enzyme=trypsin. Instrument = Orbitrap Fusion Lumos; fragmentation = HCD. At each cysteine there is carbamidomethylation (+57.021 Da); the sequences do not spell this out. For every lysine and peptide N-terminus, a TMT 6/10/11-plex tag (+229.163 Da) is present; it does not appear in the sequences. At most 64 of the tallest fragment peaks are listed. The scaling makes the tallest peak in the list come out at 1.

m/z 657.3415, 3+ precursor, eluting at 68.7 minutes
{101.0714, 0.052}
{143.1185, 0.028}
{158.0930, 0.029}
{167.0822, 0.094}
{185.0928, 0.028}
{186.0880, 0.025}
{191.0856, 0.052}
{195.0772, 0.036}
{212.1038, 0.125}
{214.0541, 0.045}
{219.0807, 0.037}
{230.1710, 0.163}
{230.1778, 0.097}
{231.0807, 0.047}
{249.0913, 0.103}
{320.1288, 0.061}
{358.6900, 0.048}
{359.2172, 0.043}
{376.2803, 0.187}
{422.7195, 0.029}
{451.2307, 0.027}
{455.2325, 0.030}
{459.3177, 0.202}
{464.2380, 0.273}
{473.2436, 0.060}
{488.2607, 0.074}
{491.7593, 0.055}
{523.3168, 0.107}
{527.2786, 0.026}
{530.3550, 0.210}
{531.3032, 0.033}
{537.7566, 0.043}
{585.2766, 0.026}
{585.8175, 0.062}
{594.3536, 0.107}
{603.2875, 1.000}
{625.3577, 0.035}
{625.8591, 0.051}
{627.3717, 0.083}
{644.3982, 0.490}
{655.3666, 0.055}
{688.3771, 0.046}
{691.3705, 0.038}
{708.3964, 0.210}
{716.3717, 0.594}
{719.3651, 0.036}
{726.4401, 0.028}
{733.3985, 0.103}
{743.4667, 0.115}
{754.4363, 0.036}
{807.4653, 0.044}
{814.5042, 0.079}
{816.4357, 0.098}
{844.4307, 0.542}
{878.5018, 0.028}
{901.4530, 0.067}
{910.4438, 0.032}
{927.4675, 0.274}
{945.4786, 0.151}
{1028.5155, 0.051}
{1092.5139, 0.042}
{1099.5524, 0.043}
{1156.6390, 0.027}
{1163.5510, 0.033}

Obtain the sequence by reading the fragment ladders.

Precursor m/z = 657.3415, charge = 3+, neutral mass = 1969.003 Da.

y series read C-terminus first; origin at water plus a proton (19.018):
y1 376.2803: +357.2625 = K(+229.16)
y2 523.3168: +147.0365 = M(+15.99)
y3 594.3536: +71.0368 = A
y4 708.3964: +114.0428 = N
y5 807.4653: +99.0689 = V
y6 878.5018: +71.0365 = A
From the last y ion to the whole peptide (MH+): 1091.51 = an unread stretch

We read the b series from the N-terminus, starting from a proton (1.007):
b1 359.2172: +358.2099 = E with the terminal +229.16
b2 488.2607: +129.0435 = E
b3 603.2875: +115.0268 = D
b4 716.3717: +113.0842 = L/I
b5 844.4307: +128.0590 = Q
b6 945.4786: +101.0479 = T
b7 1092.5139: +147.0353 = M(+15.99)
b8 1163.5510: +71.0371 = A

Peptide: EEDLQTM[Oxidation]AVNAM[Oxidation]K | calculated mass: 1968.990 Da. Telling L from I takes more than these masses.

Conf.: secure
Matched peaks:
101.0714	Q immonium
158.0930	NA-CO internal
186.0880	NA internal
191.0856	M[Oxidation]A-CO internal
219.0807	M[Oxidation]A internal
230.1710	cleaved tag
231.0807	TM[Oxidation]-H2O internal
249.0913	TM[Oxidation] internal
320.1288	TM[Oxidation]A internal
359.2172	b1
376.2803	y1
459.3177	y2-CH4SO
488.2607	b2
523.3168	y2
530.3550	y3-CH4SO
585.2766	b3-H2O
594.3536	y3
603.2875	b3
644.3982	y4-CH4SO
688.3771	a4
691.3705	y4-NH3
708.3964	y4
716.3717	b4
743.4667	y5-CH4SO
807.4653	y5
814.5042	y6-CH4SO
816.4357	a5
844.4307	b5
878.5018	y6
927.4675	b6-H2O
945.4786	b6
1028.5155	b7-CH4SO
1092.5139	b7
1099.5524	b8-CH4SO
1163.5510	b8